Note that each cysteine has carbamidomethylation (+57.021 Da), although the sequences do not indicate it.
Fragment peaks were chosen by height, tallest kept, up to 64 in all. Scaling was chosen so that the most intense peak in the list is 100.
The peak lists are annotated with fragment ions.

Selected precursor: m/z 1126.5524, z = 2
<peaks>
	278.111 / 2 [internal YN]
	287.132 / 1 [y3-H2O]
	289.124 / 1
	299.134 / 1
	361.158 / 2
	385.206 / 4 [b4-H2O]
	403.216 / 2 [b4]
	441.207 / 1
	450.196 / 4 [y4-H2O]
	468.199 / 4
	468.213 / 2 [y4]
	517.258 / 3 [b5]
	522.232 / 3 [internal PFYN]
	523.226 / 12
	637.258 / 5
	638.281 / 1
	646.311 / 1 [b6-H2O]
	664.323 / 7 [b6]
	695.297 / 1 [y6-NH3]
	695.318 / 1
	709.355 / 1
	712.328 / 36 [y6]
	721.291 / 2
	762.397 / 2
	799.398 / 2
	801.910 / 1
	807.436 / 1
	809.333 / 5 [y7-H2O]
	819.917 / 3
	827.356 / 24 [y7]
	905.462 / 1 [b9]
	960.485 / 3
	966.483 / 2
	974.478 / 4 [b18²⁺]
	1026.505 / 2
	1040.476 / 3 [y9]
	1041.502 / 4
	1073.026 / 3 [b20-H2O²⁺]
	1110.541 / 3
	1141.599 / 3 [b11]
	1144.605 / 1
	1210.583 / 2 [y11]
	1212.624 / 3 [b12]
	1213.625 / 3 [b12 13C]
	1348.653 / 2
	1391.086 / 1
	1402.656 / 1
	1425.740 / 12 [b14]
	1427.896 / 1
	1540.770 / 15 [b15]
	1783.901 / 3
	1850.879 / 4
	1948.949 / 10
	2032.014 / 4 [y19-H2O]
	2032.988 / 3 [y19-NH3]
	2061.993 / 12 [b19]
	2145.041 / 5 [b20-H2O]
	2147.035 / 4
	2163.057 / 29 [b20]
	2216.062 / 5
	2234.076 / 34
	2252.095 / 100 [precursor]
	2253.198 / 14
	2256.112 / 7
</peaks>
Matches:
- TTVTNFGLAHVANVDPFYNTA (0.99)
Mass error: -0.3 ppm; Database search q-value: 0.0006; Precursor neutral mass: 2251.090 Da; Termini: one end was not made by the enzyme

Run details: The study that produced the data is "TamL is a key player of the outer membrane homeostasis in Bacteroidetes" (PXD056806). The sample was sourced from Flavobacterium johnsoniae. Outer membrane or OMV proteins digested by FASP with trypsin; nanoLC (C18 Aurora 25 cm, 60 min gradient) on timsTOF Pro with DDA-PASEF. Recorded for this sample: medium: CYE medium. Proteins were subjected to digestion with trypsin. The instrument was timsTOF Pro.